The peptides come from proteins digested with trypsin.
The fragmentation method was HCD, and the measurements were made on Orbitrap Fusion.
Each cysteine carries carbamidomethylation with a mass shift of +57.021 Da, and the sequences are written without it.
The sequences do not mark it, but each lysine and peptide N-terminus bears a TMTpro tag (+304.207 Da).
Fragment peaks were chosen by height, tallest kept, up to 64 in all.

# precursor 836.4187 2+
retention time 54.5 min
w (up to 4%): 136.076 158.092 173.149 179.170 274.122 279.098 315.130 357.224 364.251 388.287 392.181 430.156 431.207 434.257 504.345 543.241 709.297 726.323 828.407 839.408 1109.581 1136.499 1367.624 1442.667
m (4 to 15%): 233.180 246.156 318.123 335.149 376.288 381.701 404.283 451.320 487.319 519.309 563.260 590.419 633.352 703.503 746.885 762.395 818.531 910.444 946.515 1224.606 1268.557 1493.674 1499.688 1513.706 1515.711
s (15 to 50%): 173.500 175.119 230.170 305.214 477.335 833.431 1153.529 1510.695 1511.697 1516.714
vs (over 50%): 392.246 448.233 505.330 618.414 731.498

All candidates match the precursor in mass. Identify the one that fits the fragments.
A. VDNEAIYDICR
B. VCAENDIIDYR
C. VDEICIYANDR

The answer is A. Per candidate, the matched b and y ions number 17 for A, 3 for B and 5 for C.

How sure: 99%
Interpreted peaks:
ion	m/z
y1+	175.119
y2+	335.149
y3+	448.233
y4+	563.260
y5+	726.323
y6+	839.408
y7+	910.444
y9+	1153.529
y10+	1268.557
b1+	404.283
b2+	519.309
b3+	633.352
b4+	762.395
b5+	833.431
b6+	946.515
b7+	1109.581
b8+	1224.606
y1-NH3+	158.092
y2-NH3+	318.123
y3-NH3+	431.207
y5-NH3+	709.297
y9-NH3+	1136.499
a1+	376.288
internal NEA	315.130
internal IYD	392.181
internal DNEA	430.156
imm. Y	136.076
tag ion	305.214